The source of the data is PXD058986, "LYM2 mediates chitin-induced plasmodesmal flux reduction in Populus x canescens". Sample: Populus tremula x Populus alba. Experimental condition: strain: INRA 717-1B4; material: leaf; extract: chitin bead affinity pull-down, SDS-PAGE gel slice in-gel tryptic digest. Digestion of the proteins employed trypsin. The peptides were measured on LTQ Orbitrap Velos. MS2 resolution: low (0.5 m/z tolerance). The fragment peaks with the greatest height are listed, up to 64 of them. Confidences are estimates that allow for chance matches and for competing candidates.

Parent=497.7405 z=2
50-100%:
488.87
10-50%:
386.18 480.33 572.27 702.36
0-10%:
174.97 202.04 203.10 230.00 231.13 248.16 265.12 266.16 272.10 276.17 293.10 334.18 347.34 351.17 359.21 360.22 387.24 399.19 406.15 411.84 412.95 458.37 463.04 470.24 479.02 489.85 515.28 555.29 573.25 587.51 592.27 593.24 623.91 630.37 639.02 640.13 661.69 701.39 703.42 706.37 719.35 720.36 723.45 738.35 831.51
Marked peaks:
a2: 248.16
y2: 272.10
b2: 276.17
y6++: 360.22
y3: 386.18
y3 iso1: 387.24
b3-NH3: 406.15
b4: 480.33
parent-H2O++: 488.87
y4: 515.28
y5-NH3: 555.29
y5: 572.27
y5 iso1: 573.25
b5-NH3: 592.27
b5-NH3 iso1: 593.24
y6-H2O: 701.39
y6-NH3: 702.36
y6-NH3 iso1: 703.42
b6-NH3: 706.37
y6: 719.35
y6 iso1: 720.36
b6: 723.45
Matches:
* QFFGENPR (confidence 98%)
Modifications: none; Elemental formula: C45H63N13O13; Calculated mass: 993.4668 Da; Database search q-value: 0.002; Measured neutral mass: 993.466 Da